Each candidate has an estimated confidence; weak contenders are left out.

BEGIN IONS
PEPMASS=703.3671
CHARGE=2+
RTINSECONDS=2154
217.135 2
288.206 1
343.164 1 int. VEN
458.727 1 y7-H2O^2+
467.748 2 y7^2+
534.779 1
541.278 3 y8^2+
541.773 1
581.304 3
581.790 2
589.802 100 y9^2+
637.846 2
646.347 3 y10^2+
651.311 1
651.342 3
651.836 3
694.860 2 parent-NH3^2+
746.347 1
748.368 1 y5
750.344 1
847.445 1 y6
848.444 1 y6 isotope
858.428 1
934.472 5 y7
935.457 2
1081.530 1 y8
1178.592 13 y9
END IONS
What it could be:
1. NIPFSVENKW(ox)R (70%)
2. other (30%)

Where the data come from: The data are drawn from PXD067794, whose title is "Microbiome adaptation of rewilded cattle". The sample derives from Bos taurus. Conditions of this sample: material: feces; setting: rewilded free-ranging herd, forest and coastal foraging; extract: microbial cell protein, in-gel tryptic digest. The protease here was trypsin. Instrument used: timsTOF Pro.